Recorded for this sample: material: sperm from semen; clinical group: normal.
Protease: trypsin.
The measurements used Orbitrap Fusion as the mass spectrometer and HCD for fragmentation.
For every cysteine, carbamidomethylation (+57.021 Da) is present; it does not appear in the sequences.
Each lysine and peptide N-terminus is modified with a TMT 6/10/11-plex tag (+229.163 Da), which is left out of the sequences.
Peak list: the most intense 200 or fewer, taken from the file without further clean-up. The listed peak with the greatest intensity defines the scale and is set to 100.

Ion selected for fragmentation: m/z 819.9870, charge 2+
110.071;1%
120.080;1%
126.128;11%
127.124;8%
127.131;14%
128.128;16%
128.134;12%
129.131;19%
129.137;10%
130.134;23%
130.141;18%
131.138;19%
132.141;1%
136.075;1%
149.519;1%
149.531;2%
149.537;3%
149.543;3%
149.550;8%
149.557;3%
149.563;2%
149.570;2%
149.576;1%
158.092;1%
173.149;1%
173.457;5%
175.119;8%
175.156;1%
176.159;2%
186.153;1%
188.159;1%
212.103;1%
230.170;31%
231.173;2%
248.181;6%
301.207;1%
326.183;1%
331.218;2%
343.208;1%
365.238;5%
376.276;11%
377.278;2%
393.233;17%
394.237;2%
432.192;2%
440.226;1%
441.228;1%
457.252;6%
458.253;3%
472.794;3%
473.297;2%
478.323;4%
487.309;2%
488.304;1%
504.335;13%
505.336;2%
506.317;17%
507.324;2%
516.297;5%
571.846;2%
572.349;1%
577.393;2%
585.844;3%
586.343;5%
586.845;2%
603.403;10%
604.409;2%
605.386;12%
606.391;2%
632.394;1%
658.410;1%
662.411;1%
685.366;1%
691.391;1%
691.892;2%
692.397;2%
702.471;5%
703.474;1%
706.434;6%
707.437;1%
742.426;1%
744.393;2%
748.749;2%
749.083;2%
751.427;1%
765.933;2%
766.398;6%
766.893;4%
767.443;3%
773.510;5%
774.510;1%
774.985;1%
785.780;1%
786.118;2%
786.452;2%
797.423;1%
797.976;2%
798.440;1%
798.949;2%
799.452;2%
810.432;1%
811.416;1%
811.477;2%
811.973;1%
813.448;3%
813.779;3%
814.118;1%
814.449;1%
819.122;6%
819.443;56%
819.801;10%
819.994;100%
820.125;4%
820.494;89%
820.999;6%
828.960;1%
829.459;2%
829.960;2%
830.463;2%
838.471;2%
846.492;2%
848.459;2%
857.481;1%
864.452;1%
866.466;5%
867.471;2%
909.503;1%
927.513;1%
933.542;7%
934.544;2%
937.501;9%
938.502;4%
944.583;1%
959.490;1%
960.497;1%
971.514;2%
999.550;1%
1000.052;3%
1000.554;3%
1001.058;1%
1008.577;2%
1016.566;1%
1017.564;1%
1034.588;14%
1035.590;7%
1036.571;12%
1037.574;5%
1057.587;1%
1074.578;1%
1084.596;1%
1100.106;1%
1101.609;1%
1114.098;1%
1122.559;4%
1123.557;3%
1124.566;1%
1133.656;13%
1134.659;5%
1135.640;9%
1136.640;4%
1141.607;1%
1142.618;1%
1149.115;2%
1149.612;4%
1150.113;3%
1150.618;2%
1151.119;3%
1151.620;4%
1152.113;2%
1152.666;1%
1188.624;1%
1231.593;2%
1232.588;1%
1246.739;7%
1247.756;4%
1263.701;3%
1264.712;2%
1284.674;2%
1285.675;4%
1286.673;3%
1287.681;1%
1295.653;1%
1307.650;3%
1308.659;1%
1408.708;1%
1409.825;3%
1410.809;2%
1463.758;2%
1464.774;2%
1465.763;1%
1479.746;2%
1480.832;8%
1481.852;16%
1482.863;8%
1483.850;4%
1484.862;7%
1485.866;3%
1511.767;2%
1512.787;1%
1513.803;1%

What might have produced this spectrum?
#1 YIVTCAVVQK, 99%

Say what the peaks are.
- reporter ion, 126.128
- reporter ion, 127.124
- reporter ion, 127.131
- reporter ion, 128.128
- reporter ion, 128.134
- reporter ion, 129.131
- reporter ion, 129.137
- reporter ion, 130.134
- reporter ion, 130.141
- reporter ion, 131.138
- reporter ion M+1, 132.141
- immonium Y, 136.075
- whole tag, 230.170
- whole tag M+1, 231.173
- a1, 365.238
- y1, 376.276
- y1 M+1, 377.278
- b1, 393.233
- b1 M+1, 394.237
- internal VTCA, 432.192
- a2, 478.323
- y2-NH3, 487.309
- b2-H2O, 488.304
- y2, 504.335
- y2 M+1, 505.336
- b2, 506.317
- b2 M+1, 507.324
- a3, 577.393
- y3, 603.403
- y3 M+1, 604.409
- b3, 605.386
- b3 M+1, 606.391
- y4, 702.471
- y4 M+1, 703.474
- b4, 706.434
- b4 M+1, 707.437
- y5, 773.510
- y5 M+1, 774.510
- precursor-NH3^2+, 811.477
- precursor-NH3^2+ M+1, 811.973
- a5, 838.471
- b5-H2O, 848.459
- b5, 866.466
- b5 M+1, 867.471
- a6, 909.503
- y6, 933.542
- y6 M+1, 934.544
- b6, 937.501
- b6 M+1, 938.502
- a7, 1008.577
- y7-NH3, 1017.564
- y7, 1034.588
- y7 M+1, 1035.590
- b7, 1036.571
- b7 M+1, 1037.574
- y8, 1133.656
- y8 M+1, 1134.659
- b8, 1135.640
- b8 M+1, 1136.640
- y9, 1246.739
- b9, 1263.701
- b9 M+1, 1264.712

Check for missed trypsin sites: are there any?
No site was missed.

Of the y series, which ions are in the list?
y1, y2, y3, y4, y5, y6, y7, y8 and y9.

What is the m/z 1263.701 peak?
The signal at m/z 1263.701 is annotated b9: the first 9 residues (YIVTCAVVQ), charge 1+.

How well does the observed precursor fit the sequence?
Error in ppm: +0.9 (calculated m/z 819.9863).